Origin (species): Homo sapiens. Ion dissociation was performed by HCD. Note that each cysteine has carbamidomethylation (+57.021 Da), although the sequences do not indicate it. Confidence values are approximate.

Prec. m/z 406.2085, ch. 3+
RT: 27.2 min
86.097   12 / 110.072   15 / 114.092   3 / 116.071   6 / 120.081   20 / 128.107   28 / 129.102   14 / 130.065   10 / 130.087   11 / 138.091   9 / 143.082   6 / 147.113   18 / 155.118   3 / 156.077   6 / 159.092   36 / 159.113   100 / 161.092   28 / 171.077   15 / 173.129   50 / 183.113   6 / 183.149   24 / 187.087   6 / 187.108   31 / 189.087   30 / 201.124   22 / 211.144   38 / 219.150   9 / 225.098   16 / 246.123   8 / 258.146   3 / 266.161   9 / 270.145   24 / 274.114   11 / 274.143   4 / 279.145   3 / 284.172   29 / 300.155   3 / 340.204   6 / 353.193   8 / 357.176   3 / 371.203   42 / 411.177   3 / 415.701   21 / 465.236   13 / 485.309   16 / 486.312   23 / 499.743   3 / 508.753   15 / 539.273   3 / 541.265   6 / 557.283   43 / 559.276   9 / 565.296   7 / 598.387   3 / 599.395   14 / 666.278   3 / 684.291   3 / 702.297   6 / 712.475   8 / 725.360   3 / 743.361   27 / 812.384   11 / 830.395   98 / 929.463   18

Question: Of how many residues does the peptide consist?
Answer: Residue count: 10.

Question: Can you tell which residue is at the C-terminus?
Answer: Lysine, K.

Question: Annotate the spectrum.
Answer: y1 +K = 147.113 | y2 +H = 284.172 | y3 +S = 371.203 | y4 +W = 557.283 | y4 2+ = 279.145 | y5 +W = 743.361 | y6 +S = 830.395 | y6 2+ = 415.701 | y7 +V = 929.463 | y7 2+ = 465.236 | y8 2+ +S = 508.753 | y9 2+ +T = 559.276 | b2 +VT = 201.124 | y1-H2O = 129.102 | y1-NH3 = 130.087 | y2-H2O = 266.161 | y3-H2O = 353.193 | y4-H2O = 539.273 | y6-H2O = 812.384 | y8-H2O 2+ = 499.743 | b2-H2O = 183.113 | b3-H2O = 270.145 | a2 = 173.129 | int(SV-CO) = 159.113 | int(TS-CO) = 161.092 | int(TS-H2O) = 171.077 | int(SV) = 187.108 | int(TS) = 189.087 | int(SH) = 225.098 | int(WSH) = 411.177 | H immonium = 110.072 | W immonium = 159.092

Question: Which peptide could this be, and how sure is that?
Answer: VTSVSWWSHK (99%)